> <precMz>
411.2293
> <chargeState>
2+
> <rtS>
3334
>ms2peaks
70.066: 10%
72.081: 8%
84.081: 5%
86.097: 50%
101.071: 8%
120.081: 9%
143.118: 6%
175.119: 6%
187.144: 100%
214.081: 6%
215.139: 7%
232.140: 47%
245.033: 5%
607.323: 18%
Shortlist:
1) TLLFDGR: 0.45
2) TILFDGR: 0.45
Leucine and isoleucine cannot be told apart here.
Observed mass: 820.444 Da
Labelled peaks for the leading candidate:
86.097 → imm(L/I)
120.081 → imm(F)
175.119 → y1
187.144 → a2
215.139 → b2
232.140 → y2
607.323 → y5

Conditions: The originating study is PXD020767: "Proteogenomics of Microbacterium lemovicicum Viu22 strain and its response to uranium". The sample is from Microbacterium sp. LEw-1055. Experimental condition: strain: Viu22. Proteins were proteolysed with trypsin. Tandem mass spectra were obtained on Q Exactive HF.